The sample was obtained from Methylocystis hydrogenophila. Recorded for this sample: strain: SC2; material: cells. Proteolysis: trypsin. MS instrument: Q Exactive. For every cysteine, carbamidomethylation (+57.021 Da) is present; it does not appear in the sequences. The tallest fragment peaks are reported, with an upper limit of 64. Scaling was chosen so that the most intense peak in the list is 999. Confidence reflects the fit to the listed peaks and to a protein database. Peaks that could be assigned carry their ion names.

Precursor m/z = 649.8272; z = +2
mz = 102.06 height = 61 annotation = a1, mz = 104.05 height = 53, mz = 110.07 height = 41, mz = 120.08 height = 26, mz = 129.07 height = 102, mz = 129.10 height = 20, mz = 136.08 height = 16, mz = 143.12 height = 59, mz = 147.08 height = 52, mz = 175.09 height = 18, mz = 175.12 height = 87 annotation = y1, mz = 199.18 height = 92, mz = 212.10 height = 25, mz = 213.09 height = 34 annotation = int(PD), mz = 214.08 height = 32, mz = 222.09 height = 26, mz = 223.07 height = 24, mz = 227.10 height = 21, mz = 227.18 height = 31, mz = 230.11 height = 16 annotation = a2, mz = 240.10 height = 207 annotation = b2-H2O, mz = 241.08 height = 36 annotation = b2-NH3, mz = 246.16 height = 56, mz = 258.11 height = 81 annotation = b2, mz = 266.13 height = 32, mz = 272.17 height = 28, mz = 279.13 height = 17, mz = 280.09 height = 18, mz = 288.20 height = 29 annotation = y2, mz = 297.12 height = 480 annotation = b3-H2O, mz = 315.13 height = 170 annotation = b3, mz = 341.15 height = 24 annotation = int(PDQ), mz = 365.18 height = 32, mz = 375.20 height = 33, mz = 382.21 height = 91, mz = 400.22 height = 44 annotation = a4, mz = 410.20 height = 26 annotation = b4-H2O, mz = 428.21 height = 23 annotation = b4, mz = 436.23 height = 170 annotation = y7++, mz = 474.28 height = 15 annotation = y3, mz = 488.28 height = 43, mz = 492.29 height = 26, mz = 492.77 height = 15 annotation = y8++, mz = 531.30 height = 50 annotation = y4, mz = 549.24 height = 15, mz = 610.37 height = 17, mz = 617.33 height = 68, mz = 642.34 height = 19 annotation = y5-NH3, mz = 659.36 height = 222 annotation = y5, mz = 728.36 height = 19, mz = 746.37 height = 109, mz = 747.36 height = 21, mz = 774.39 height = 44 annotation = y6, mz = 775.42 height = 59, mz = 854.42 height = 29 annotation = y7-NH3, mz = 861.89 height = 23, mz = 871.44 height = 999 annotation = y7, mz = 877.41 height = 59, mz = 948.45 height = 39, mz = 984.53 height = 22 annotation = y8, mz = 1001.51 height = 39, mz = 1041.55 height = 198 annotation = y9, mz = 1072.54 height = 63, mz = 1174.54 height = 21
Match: EQGLPDQGWIR
Reliability: near certain, 99%
Formula: C57H87N17O18
Monoisotopic mass: 1297.6415 Da
Share of listed intensity explained: 66%
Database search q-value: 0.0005
Source protein: NADPH-dependent oxidoreductase (EHO51_12155, A0A3G8M8L8)
Residues: 243-253
Observed mass: 1297.640 Da